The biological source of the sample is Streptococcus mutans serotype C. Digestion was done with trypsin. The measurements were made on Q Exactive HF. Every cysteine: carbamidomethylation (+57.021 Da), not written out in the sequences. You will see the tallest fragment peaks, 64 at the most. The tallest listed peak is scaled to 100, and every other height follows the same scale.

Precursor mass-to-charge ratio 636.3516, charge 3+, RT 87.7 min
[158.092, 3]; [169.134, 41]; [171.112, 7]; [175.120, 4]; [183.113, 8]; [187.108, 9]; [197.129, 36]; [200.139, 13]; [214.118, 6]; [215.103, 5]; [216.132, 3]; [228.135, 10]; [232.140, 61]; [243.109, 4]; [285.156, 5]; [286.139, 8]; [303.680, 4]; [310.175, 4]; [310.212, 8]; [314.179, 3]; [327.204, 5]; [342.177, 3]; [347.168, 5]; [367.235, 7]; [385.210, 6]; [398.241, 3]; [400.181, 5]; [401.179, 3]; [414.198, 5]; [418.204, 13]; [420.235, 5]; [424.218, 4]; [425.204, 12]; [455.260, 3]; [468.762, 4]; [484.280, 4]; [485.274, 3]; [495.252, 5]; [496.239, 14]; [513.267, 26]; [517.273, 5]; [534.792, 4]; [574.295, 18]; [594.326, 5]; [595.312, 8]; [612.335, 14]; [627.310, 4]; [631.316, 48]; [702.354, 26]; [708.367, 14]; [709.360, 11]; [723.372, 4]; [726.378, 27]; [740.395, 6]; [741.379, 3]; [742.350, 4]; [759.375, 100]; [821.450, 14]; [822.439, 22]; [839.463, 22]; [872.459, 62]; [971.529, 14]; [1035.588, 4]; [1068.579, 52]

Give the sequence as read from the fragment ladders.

Neutral precursor mass: 1906.033 Da, from m/z 636.3516 at charge 3+.

y series, reading in from the C-terminus, initial value water plus a proton (19.018):
y1 175.120: +156.102 = R
y2 232.140: +57.020 = G
y3 347.168: +115.028 = D
y4 418.204: +71.036 = A
y5 517.273: +99.069 = V
y6 574.295: +57.022 = G
y7 631.316: +57.021 = G
y8 702.354: +71.038 = A
y9 759.375: +57.021 = G
y10 872.459: +113.084 = L/I
y11 971.529: +99.070 = V
y12 1068.579: +97.050 = P
What is left from the last y ion to MH+: 838.46 = unidentified residues

With a proton (1.007) as the starting point, the b ladder from the N-terminus reads:
b2 228.135: +227.128 = a gap (could be A + R, or L/I + N, or Q + V, in either order)
b3 327.204: +99.069 = V
b 513.267: +186.063 = a gap (could be W, or A + D, or E + G, in either order)
b 612.335: +99.068 = V
b 726.378: +114.043 = N
b 839.463: +113.085 = L/I
b 1035.588: +196.125 = a gap (could be P + V, in either order)

So far the sequence reads <gap 227.128>V<gap 186.063>VNLPVLGAGGVADGR, with masses in place of the unread parts. Leu and Ile weigh the same, so both are written L.

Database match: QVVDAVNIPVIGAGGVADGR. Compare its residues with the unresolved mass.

- QV: calculated 227.127, observed 227.128
- DA: calculated 186.064, observed 186.063
The peptide's calculated mass is 1906.027 Da.

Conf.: firm
Peaks accounted for: y1 175.120 | y2 232.140 | y3 347.168 | y4 418.204 | y5 517.273 | y6 574.295 | y7 631.316 | y8 702.354 | y9 759.375 | y10 872.459 | y11 971.529 | y12 1068.579 | y12^2+ 534.792 | b2 228.135 | b3 327.204 | b5 513.267 | b6 612.335 | b7 726.378 | b8 839.463 | b10 1035.588 | y1-NH3 158.092 | y4-NH3 401.179 | y9-NH3 742.350 | b3-NH3 310.175 | b4-H2O 424.218 | b4-NH3 425.204 | b5-H2O 495.252 | b5-NH3 496.239 | b6-H2O 594.326 | b6-NH3 595.312 | b7-H2O 708.367 | b8-H2O 821.450 | b8-NH3 822.439 | a2 200.139 | a5 485.274 | int(PV-CO) 169.134 | int(AV) 171.112 | int(VD-CO) 187.108 | int(PV) 197.129 | int(VN) 214.118 | int(VD) 215.103 | int(GAGG) 243.109 | int(AVN) 285.156 | int(VDA) 286.139 | int(IPV) 310.212 | int(PVIG) 367.235 | int(VVDA) 385.210 | int(AVNI) 398.241 | int(DAVN) 400.181